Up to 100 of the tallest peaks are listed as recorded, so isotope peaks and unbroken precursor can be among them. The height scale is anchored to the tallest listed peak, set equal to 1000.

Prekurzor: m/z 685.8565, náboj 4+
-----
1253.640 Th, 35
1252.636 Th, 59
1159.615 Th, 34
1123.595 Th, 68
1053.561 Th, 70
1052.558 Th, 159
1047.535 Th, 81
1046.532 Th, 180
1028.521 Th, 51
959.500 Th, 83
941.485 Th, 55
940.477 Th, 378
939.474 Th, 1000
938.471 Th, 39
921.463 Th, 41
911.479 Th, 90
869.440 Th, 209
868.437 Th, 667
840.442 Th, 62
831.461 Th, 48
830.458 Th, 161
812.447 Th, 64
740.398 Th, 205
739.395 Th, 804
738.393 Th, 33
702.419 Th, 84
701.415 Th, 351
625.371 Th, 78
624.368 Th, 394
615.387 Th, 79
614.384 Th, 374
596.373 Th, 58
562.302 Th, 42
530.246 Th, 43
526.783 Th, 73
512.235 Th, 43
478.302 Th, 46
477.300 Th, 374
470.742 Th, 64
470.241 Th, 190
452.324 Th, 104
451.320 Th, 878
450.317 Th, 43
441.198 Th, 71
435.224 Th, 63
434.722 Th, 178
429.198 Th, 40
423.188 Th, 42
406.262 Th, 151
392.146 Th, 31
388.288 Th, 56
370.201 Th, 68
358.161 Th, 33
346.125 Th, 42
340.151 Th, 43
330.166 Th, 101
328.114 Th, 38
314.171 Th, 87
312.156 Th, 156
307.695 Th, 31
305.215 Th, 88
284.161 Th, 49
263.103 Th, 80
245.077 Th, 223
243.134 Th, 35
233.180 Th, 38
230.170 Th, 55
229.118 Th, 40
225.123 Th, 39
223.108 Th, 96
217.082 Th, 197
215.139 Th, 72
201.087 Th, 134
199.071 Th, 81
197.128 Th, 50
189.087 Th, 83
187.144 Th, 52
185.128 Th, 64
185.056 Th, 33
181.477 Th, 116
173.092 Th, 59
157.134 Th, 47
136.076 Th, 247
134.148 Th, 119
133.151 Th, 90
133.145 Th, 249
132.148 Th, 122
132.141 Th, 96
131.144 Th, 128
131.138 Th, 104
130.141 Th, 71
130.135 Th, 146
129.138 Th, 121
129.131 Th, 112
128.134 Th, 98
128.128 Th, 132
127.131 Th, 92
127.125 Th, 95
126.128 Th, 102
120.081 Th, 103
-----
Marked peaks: immonium F (120.081), reporter ion (126.128), reporter ion (127.125), reporter ion (127.131), reporter ion (128.128), reporter ion (128.134), reporter ion (129.131), reporter ion (129.138), reporter ion (130.135), reporter ion (130.141), reporter ion (131.138), reporter ion (131.144), reporter ion (132.141), reporter ion (132.148), reporter ion (133.145), reporter ion (133.151), reporter ion (134.148), immonium Y (136.076), int(AI-CO) (157.134), int(EA-CO) (173.092), int(AI) (185.128), int(TL-CO) (187.144), int(DT-CO) (189.087), int(TL-H2O) (197.128), int(DT-H2O) (199.071), int(EA) (201.087), int(TL) (215.139), int(DT) (217.082), int(EL-H2O) (225.123), int(LD) (229.118), int(EL) (243.134), int(DE) (245.077), int(FD) (263.103), intact tag (305.215), y2++ (307.695), int(LDT-H2O) (312.156), int(EAI) (314.171), int(SEE-H2O) (328.114), int(LDT) (330.166), int(ELD-H2O) (340.151), int(SEE) (346.125), int(ELD) (358.161), int(FDE) (392.146), b1 (406.262), int(DEAI) (429.198), y1 (451.320), y1 isotope (452.324), b2 (477.300), b2 isotope (478.302), a3 (596.373), y2 (614.384), y2 isotope (615.387), b3 (624.368), b3 isotope (625.371), y3 (701.415), y3 isotope (702.419), b4 (739.395), b4 isotope (740.398), y4-H2O (812.447), y4 (830.458), y4 isotope (831.461), a5 (840.442), b5 (868.437), b5 isotope (869.440), a6 (911.479), b6-H2O (921.463), b6 (939.474), b6 isotope (940.477), b6 2nd isotope (941.485), y5 (959.500), y6-H2O (1028.521), y6 (1046.532), y6 isotope (1047.535), b7 (1052.558), b7 isotope (1053.561), b8 (1123.595), y7 (1159.615), b9 (1252.636), b9 isotope (1253.640)
Candidate peptides:
1. [TMTpro]-TAFDEAIAELDTLSEESYK[TMTpro] [99%]
Modifications: a TMTpro tag on the N-terminus and a TMTpro tag on K19
Error: -0.7 ppm
Intensity explained: 89%
Observed mass: 2739.397 Da

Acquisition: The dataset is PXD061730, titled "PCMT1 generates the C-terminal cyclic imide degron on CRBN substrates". Species listed for the study: Homo sapiens and Mus musculus. The sample: run type: fraction series; material: hippocampus; tmt channels: wild type and Crbn knockout mice (4 each); fraction: 7. Proteins were proteolysed with trypsin. Note that the data were acquired on Orbitrap Eclipse with HCD fragmentation.